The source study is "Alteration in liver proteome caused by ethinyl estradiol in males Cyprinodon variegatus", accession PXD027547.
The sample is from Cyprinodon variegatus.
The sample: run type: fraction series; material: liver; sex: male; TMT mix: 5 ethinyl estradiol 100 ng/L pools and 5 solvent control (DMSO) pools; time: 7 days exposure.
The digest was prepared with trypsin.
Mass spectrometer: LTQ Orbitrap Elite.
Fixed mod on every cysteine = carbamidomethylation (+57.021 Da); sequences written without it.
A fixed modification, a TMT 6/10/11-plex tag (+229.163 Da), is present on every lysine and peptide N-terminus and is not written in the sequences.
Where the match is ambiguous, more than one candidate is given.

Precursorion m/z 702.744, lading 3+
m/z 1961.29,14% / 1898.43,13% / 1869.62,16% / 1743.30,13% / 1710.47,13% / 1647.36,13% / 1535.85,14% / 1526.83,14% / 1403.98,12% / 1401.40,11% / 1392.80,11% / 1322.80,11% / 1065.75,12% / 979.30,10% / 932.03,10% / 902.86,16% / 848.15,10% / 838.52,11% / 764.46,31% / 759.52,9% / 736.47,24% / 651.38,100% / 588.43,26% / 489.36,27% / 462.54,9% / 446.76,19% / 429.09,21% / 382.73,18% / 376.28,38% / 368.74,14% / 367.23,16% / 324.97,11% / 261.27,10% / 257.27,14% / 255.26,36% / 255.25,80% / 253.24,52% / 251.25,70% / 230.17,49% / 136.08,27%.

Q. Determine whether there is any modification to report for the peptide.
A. None to report.

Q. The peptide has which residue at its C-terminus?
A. Residue: lysine (K).

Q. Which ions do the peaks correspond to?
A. y1+ +K (376.28), y2+ +L (489.36), y3+ +V (588.43), y5+ +SY (838.52), b1+ +H (367.23), b4+ +LGN (651.38), b5+ +L (764.46), b5++ (382.73), b6++ +Q (446.76), a5+ (736.47), immonium Y (136.08), intact tag (230.17)

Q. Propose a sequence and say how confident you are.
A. HLGNLQYNVSYVLK
Chance of being right: 99%

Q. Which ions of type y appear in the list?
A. y1, y2, y3 and y5.

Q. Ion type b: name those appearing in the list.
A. b1, b4, b5 and b6.

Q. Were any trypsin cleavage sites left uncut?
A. It has none.